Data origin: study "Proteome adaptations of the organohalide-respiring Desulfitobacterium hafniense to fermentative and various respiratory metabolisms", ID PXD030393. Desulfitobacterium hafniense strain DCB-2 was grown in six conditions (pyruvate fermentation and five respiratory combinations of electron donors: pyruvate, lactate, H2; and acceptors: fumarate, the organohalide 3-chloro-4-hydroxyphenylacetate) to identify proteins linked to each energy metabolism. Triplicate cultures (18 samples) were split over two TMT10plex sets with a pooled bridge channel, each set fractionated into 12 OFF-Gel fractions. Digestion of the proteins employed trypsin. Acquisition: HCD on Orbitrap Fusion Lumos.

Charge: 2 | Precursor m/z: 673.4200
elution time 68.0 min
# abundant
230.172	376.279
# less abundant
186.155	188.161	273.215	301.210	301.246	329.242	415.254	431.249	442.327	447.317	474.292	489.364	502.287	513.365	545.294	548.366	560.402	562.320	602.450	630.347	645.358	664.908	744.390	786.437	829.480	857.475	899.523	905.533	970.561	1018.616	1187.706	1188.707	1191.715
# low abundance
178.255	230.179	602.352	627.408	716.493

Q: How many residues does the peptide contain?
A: 8 amino acid residues.

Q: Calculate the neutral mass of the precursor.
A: Result 1344.825 Da; calc: (m/z − 1.00728) × 2.

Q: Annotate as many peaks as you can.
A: 230.172 = cleaved tag, 273.215 = a1, 301.210 = b1, 376.279 = y1, 415.254 = b2, 474.292 = a3, 489.364 = y2, 502.287 = b3, 602.352 = a4, 602.450 = y3, 630.347 = b4, 664.908 = parent-NH3++, 716.493 = y4, 744.390 = b5, 829.480 = a6, 857.475 = b6, 970.561 = b7

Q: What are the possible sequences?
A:
* [TMT6plex]-ANSQNLLK[TMT6plex] [very strong, 99%]
Likely also present: [TMT6plex]-VLANTATAK[TMT6plex] (2+, m/z 673.93): 442.327 = b2, 447.317 = y2, 513.365 = b3, 548.366 = y3, 627.408 = b4, 905.533 = y7, 1018.616 = y8